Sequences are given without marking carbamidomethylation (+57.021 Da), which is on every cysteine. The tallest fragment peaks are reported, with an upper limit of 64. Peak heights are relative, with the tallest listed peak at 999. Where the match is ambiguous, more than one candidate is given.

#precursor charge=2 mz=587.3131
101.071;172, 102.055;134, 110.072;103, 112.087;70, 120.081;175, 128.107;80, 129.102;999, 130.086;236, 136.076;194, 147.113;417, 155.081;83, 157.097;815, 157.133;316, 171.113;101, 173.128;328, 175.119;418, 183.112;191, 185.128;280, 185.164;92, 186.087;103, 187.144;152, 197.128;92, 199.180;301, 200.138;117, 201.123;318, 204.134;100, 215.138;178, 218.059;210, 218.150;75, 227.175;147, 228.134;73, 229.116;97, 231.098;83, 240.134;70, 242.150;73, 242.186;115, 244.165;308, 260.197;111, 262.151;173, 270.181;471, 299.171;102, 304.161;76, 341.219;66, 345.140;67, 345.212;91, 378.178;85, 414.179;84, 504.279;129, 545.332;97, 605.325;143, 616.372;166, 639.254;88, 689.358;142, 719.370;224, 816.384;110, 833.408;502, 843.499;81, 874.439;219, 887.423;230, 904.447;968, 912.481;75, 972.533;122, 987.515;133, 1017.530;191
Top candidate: (carb)-LIANNTTVER (99%)
PTMs: carbamylation on the N-terminus; Precursor mass error: -2.8 ppm; Backbone bonds with an ion: 8 of 9; Species: Homo sapiens; Precursor neutral mass: 1172.612 Da; Order not fixed by the main ion series: T7-V8
Fragment assignments:
102.055  immonium E
112.087  immonium R-NH3
129.102  a1
157.097  b1
157.133  IA-CO internal
173.128  TV-CO internal
175.119  y1
183.112  TV-H2O internal
185.128  IA internal
186.087  AN internal
201.123  TV internal
229.116  VE internal
242.186  a2
270.181  b2
299.171  IAN internal
304.161  y2
341.219  b3
504.279  y4
605.325  y5
719.370  y6
816.384  y7-NH3
833.408  y7
887.423  y8-NH3
904.447  y8
1017.530  y9

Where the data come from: The sample was prepared from Homo sapiens. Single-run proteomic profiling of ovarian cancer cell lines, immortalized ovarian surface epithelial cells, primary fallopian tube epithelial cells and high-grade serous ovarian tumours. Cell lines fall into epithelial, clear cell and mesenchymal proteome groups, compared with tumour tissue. Sample details: material: cell line; strain: TYKNUCP. Proteins were proteolysed with trypsin. Fragmentation: HCD.